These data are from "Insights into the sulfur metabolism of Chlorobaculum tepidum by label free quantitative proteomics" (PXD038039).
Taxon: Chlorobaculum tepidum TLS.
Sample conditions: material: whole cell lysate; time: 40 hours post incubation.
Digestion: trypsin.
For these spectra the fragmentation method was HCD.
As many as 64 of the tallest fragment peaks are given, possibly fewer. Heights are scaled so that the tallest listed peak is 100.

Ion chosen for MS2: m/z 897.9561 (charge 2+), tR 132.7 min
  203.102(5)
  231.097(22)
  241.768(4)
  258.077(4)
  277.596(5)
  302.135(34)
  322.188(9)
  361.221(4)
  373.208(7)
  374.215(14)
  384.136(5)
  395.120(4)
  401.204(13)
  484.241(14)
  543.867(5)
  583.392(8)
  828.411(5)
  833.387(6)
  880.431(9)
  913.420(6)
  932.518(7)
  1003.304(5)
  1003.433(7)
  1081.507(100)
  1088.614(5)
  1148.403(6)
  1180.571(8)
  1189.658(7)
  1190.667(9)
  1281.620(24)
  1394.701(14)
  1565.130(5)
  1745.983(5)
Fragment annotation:
- y9, 1081.507
- b3, 302.135
- y11, 1281.620
- b2, 231.097
- y3, 374.215
- y12, 1394.701
- b4, 401.204
- y10, 1180.571
- a4, 373.208
- y7, 913.420
- a2, 203.102
ID: TEAVITVPAYFNDAQR
Conf.: very strong
Formula: C80H123N21O26 | Theoretical neutral mass: 1793.8948 Da | Mass error: +1.6 ppm | Intensity explained: 64% | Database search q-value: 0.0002 | Source protein: Chaperone protein DnaK (dnaK, Q8KEP3) | Location: 133-148 | Organism: Chlorobaculum tepidum | Measured neutral mass: 1793.898 Da | Order not fixed by the main ion series: T1-E2, P8-A9, Y10-D13, A14-R16